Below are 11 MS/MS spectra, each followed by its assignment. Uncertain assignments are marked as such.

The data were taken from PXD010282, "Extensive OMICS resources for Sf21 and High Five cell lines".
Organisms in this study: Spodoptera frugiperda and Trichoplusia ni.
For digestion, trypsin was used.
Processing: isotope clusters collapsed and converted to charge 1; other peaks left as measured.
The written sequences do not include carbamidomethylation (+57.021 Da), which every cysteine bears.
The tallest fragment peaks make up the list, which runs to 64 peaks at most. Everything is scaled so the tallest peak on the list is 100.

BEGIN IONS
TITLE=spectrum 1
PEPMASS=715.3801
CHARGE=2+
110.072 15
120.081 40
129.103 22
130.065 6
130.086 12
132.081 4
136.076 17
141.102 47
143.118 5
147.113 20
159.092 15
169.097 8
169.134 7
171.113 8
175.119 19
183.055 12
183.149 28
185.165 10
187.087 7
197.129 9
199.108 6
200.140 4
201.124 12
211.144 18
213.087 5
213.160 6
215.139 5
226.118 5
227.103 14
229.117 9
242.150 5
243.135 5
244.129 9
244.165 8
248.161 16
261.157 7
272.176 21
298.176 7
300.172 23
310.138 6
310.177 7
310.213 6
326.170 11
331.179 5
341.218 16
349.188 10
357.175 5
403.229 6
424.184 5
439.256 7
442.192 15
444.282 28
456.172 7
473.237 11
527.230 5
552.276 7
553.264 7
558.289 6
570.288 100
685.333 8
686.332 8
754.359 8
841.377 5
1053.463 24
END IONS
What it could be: {"IWFGIEIPPDNK with an M+1 precursor": 0.80}
Labelled peaks:
147.113	y1
261.157	y2
473.237	y4
570.288	y5
300.172	b2
129.103	y1-H2O
130.086	y1-NH3
244.129	y2-NH3
552.276	y5-H2O
553.264	y5-NH3
272.176	a2
310.138	internal PPD
424.184	internal PPDN
120.081	imm F
159.092	imm W

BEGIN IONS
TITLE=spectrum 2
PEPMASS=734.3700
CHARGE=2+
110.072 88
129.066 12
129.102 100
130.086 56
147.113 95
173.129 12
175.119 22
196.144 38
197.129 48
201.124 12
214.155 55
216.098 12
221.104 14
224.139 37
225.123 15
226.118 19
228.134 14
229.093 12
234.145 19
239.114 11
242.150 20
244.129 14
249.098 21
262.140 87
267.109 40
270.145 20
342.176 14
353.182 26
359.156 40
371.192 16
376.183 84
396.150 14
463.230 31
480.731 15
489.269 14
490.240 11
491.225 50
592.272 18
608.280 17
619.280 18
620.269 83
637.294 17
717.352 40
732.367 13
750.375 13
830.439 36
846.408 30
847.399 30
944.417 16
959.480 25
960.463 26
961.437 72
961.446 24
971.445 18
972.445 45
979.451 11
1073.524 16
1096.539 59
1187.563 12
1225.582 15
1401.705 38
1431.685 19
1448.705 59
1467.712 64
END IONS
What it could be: {"QLEHEINNINDK with an M+1 precursor": 0.99}
Molecular formula: C61H99N19O23
Calculated monoisotopic mass: 1465.7161 Da
Intensity explained: 70%
Backbone bonds with an ion: 9 of 11
Source protein: Golgin subfamily A member 2-like (LOC118273377, A0A2H1W370)
Location: 155-166
Species: Spodoptera frugiperda
Order taken from the database: Q1-L2
Labelled peaks:
147.113	y1
262.140	y2
376.183	y3
489.269	y4
717.352	y6
830.439	y7
959.480	y8
1096.539	y9
1225.582	y10
242.150	b2
371.192	b3
637.294	b5
750.375	b6
129.102	y1-H2O
130.086	y1-NH3
244.129	y2-H2O
359.156	y3-NH3
224.139	b2-H2O
225.123	b2-NH3
353.182	b3-H2O
490.240	b4-H2O
491.225	b4-NH3
619.280	b5-H2O
620.269	b5-NH3
732.367	b6-H2O
846.408	b7-H2O
847.399	b7-NH3
960.463	b8-H2O
961.437	b8-NH3
480.731	b8-H2O 2+
214.155	a2
228.134	internal IN
229.093	internal NN
239.114	internal EH-CO
249.098	internal EH-H2O
267.109	internal EH
342.176	internal INN
396.150	internal EHE
110.072	imm H

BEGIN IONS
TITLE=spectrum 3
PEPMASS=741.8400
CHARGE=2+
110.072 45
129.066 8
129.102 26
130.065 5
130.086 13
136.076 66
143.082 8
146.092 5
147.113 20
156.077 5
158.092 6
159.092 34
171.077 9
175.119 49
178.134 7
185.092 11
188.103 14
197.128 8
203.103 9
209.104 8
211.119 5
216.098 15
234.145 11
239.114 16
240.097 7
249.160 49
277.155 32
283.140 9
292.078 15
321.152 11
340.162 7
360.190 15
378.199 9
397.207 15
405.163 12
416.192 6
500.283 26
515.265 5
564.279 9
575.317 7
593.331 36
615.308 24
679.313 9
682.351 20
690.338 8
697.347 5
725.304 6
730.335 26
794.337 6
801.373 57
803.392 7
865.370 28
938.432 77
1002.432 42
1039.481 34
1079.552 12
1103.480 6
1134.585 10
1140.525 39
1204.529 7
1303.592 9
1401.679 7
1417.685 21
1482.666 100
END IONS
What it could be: {"LYTTHADDM[Oxidation]LER with an M+2 precursor": 0.90}
Molecular formula: C62H97N17O23S
Calculated monoisotopic mass: 1479.6664 Da
Intensity explained: 55%
Backbone bonds with an ion: 8 of 11
Order taken from the database: L1-Y2, M9-E11
Labelled peaks:
175.119	y1
564.279	y4
679.313	y5
794.337	y6
865.370	y7
1002.432	y8
1103.480	y9
1204.529	y10
277.155	b2
378.199	b3
158.092	y1-NH3
500.283	y4-CH4SO
615.308	y5-CH4SO
730.335	y6-CH4SO
801.373	y7-CH4SO
938.432	y8-CH4SO
1039.481	y9-CH4SO
1140.525	y10-CH4SO
1303.592	y11-CH4SO
360.190	b3-H2O
249.160	a2
340.162	internal TTH
110.072	imm H
136.076	imm Y

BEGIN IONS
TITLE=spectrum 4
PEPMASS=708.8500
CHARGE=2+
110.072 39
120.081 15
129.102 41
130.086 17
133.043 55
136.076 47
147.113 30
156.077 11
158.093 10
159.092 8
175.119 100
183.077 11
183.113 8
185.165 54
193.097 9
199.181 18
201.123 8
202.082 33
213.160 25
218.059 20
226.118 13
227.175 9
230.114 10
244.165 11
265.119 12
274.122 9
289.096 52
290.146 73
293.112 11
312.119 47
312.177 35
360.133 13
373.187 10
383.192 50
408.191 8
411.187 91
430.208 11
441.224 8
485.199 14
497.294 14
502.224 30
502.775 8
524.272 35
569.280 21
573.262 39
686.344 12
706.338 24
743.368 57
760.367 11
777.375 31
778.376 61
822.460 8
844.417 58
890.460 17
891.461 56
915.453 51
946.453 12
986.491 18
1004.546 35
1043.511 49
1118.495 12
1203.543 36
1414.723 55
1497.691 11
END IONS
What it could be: {"VLCGAATGIAPDDR with an M+1 precursor": 0.99}
Molecular formula: C58H98N18O21S
Calculated monoisotopic mass: 1414.6875 Da
Intensity explained: 43%
Backbone bonds with an ion: 11 of 13
Order taken from the database: V1-L2, P11-D12
Labelled peaks:
175.119	y1
290.146	y2
502.224	y4
573.262	y5
686.344	y6
743.368	y7
844.417	y8
915.453	y9
986.491	y10
1043.511	y11
1203.543	y12
213.160	b2
373.187	b3
430.208	b4
158.093	y1-NH3
485.199	y4-NH3
185.165	a2
230.114	internal ATG
289.096	internal CGA
360.133	internal CGAA
133.043	imm C(cam)

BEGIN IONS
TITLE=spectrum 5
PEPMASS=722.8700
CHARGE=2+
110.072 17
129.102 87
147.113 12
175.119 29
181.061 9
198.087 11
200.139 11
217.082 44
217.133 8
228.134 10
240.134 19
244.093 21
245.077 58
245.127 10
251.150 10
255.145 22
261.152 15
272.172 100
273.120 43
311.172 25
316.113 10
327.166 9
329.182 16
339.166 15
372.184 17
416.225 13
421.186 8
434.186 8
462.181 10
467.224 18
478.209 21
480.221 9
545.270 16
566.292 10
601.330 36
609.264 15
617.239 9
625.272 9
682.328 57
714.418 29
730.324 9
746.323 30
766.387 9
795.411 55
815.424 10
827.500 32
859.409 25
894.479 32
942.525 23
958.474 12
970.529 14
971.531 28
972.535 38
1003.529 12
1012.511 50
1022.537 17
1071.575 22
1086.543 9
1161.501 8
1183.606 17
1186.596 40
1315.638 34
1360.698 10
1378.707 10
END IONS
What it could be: {"KEDEDLIVTEPR with an M+1 precursor": 0.99}
Molecular formula: C61H102N16O24
Calculated monoisotopic mass: 1442.7253 Da
Intensity explained: 28%
Backbone bonds with an ion: 9 of 11
Order taken from the database: V8-E10
Labelled peaks:
175.119	y1
272.172	y2
601.330	y5
714.418	y6
827.500	y7
942.525	y8
1071.575	y9
1186.596	y10
1315.638	y11
617.239	b5
730.324	b6
255.145	y2-NH3
240.134	b2-H2O

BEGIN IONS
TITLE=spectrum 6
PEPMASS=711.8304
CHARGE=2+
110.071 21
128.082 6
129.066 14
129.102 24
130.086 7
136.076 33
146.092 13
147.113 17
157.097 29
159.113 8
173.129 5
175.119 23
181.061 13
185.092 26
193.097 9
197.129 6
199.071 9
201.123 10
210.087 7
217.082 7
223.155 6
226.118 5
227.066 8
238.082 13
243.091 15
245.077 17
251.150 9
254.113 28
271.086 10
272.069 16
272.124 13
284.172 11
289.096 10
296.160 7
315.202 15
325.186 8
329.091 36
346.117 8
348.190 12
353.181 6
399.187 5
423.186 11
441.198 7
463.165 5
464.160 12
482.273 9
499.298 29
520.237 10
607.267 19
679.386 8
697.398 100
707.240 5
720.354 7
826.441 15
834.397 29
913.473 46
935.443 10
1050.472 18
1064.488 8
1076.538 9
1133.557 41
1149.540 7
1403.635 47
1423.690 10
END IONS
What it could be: {"QCGYSEPTPVQR with an M+1 precursor": 0.99}
Molecular formula: C59H92N18O21S
Calculated monoisotopic mass: 1420.6405 Da
Intensity explained: 41%
Backbone bonds with an ion: 7 of 11
Order taken from the database: Q1-C2, P7-T8, P9-Q11
Labelled peaks:
175.119	y1
499.298	y4
697.398	y6
826.441	y7
913.473	y8
1076.538	y9
1133.557	y10
289.096	b2
346.117	b3
482.273	y4-NH3
679.386	y6-H2O
271.086	b2-H2O
272.069	b2-NH3
329.091	b3-NH3
707.240	b6-H2O
296.160	internal PTP
325.186	internal PVQ
136.076	imm Y

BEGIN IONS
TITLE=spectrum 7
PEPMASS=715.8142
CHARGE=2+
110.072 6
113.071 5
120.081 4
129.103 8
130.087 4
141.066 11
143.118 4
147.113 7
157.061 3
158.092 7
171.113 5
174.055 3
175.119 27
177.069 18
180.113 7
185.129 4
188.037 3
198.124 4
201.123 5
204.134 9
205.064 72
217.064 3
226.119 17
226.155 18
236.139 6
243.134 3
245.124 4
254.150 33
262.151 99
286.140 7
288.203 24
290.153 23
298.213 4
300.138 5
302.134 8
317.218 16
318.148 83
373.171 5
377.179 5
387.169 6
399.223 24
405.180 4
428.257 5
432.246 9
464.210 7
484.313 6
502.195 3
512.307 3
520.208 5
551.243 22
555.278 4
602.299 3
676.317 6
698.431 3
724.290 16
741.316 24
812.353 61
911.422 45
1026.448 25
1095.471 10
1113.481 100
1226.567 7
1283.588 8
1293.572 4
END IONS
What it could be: {"M[Oxidation]GISDVAW[Trp->Kynurenin]SSDSR": 0.90}
Molecular formula: C57H91N17O24S
Calculated monoisotopic mass: 1429.6144 Da
Intensity explained: 78%
Backbone bonds with an ion: 12 of 12
Order taken from the database: none
Labelled peaks:
175.119	y1
262.151	y2
377.179	y3
464.210	y4
551.243	y5
741.316	y6
812.353	y7
911.422	y8
1026.448	y9
1113.481	y10
1226.567	y11
1283.588	y12
205.064	b2
318.148	b3
405.180	b4
520.208	b5
158.092	y1-NH3
245.124	y2-NH3
724.290	y6-NH3
1095.471	y10-H2O
141.066	b2-CH4SO
254.150	b3-CH4SO
300.138	b3-H2O
387.169	b4-H2O
502.195	b5-H2O
555.278	b6-CH4SO
177.069	a2
290.153	a3
143.118	internal GI-CO
171.113	internal GI
201.123	internal IS
286.140	internal DVA
302.134	internal SDV
373.171	internal GISD

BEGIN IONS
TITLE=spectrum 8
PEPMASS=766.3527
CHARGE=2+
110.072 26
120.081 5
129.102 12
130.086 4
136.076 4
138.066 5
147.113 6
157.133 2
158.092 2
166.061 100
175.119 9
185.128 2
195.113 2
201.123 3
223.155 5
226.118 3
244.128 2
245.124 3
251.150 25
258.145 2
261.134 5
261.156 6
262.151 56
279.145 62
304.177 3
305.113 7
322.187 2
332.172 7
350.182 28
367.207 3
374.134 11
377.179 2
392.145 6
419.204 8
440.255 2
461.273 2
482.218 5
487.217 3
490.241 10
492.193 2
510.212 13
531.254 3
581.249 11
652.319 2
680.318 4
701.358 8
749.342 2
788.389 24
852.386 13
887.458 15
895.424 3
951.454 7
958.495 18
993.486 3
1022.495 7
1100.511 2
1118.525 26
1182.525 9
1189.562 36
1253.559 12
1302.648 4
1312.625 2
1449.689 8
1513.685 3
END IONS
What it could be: {"[Formyl]-HIACAVSGLM[Oxidation]ADSR": 0.90}
Molecular formula: C61H102N20O22S2
Calculated monoisotopic mass: 1530.6919 Da
Intensity explained: 82%
Backbone bonds with an ion: 9 of 13
Order taken from the database: S7-A11
Labelled peaks:
175.119	y1
262.151	y2
377.179	y3
852.386	y8
951.454	y9
1022.495	y10
1182.525	y11
1253.559	y12
166.061	b1
279.145	b2
350.182	b3
510.212	b4
581.249	b5
680.318	b6
158.092	y1-NH3
245.124	y2-NH3
531.254	y5-CH4SO
701.358	y7-CH4SO
788.389	y8-CH4SO
887.458	y9-CH4SO
958.495	y10-CH4SO
1118.525	y11-CH4SO
1189.562	y12-CH4SO
1302.648	y13-CH4SO
261.134	b2-H2O
332.172	b3-H2O
749.342	b7-H2O
138.066	a1
251.150	a2
322.187	a3
482.218	a4
652.319	a6
157.133	internal IA-CO
185.128	internal IA
226.118	internal VSG-H2O
244.128	internal VSG
258.145	internal AVS
110.072	imm H

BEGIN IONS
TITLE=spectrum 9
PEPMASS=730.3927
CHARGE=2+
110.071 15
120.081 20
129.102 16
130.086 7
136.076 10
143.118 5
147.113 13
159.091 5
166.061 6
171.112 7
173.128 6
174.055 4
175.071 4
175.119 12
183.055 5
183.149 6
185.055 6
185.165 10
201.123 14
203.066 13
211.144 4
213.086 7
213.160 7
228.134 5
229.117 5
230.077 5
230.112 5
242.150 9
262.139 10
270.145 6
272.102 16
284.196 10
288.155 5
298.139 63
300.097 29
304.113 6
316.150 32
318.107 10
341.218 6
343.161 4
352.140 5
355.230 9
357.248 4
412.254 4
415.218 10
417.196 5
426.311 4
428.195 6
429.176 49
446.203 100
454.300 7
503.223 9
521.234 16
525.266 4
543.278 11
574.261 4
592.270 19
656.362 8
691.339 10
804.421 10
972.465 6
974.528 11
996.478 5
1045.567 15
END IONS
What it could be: {"DSLVAGILVAGW[Oxidation]DK": 0.75}
Labelled peaks:
147.113	y1
262.139	y2
521.234	y4
592.270	y5
691.339	y6
804.421	y7
974.528	y9
1045.567	y10
203.066	b2
316.150	b3
415.218	b4
543.278	b6
656.362	b7
129.102	y1-H2O
130.086	y1-NH3
446.203	y3-H2O
503.223	y4-H2O
574.261	y5-H2O
185.055	b2-H2O
298.139	b3-H2O
525.266	b6-H2O
175.071	a2
288.155	a3
143.118	internal VA-CO
171.112	internal VA
173.128	internal SL-CO
185.165	internal LV-CO
201.123	internal SL
213.160	internal LV
228.134	internal VAG
242.150	internal AGI
284.196	internal LVA
318.107	internal W[Oxidation]D
341.218	internal LVAG
355.230	internal AGIL
159.091	imm W

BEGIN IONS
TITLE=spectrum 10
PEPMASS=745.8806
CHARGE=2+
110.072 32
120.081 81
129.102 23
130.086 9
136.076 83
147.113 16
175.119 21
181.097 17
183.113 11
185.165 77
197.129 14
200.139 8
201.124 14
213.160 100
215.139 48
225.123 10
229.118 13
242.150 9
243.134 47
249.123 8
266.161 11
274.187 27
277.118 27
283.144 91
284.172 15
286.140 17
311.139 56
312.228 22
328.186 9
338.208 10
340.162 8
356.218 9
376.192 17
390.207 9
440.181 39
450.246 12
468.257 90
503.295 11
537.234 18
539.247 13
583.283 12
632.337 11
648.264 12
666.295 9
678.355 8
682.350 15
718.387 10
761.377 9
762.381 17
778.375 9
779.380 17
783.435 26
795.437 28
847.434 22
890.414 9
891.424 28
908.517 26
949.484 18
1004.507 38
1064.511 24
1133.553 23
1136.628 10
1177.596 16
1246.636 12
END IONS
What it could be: {"ELLELEEELQSR with an M+3 precursor": 0.90}
Molecular formula: C63H106N16O25
Calculated monoisotopic mass: 1486.7515 Da
Intensity explained: 15%
Backbone bonds with an ion: 8 of 11
Order taken from the database: E1-L2, E4-L5, Q10-S11
Labelled peaks:
175.119	y1
390.207	y3
503.295	y4
632.337	y5
761.377	y6
890.414	y7
243.134	b2
356.218	b3
225.123	b2-H2O
338.208	b3-H2O
215.139	a2
762.381	y6 iso1
891.424	y7 iso1

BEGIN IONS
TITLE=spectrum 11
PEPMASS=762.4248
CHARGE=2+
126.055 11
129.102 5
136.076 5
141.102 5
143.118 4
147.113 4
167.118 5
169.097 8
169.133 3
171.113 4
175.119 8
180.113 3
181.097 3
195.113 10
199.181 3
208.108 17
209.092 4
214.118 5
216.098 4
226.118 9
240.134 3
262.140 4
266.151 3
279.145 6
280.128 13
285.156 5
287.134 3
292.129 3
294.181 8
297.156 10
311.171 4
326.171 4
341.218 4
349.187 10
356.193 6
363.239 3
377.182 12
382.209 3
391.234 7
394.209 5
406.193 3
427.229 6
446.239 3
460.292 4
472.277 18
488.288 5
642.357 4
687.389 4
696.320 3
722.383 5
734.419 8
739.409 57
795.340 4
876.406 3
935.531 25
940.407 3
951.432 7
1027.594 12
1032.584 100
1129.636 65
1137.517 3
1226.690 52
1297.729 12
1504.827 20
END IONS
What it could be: {"QPAPPPPVPPPTTAR with an M+1 precursor": 0.99}
Molecular formula: C70H111N19O19
Calculated monoisotopic mass: 1521.8304 Da
Intensity explained: 69%
Backbone bonds with an ion: 8 of 14
Source protein: Serine/threonine-protein kinase 10 isoform X1 (LOC118278555, A0A9R0F5H2)
Location: 459-473
Species: Spodoptera frugiperda
Order taken from the database: Q1-P2, P7-V8, P10-A14
Labelled peaks:
175.119	y1
642.357	y6
739.409	y7
935.531	y9
1032.584	y10
1129.636	y11
1226.690	y12
1297.729	y13
226.118	b2
297.156	b3
394.209	b4
722.383	y7-NH3
208.108	b2-H2O
209.092	b2-NH3
279.145	b3-H2O
280.128	b3-NH3
377.182	b4-NH3
141.102	internal PA-CO
167.118	internal PP-CO
169.097	internal PA
195.113	internal PP
266.151	internal PAP
294.181	internal PPV
391.234	internal PPPV
488.288	internal PPPPV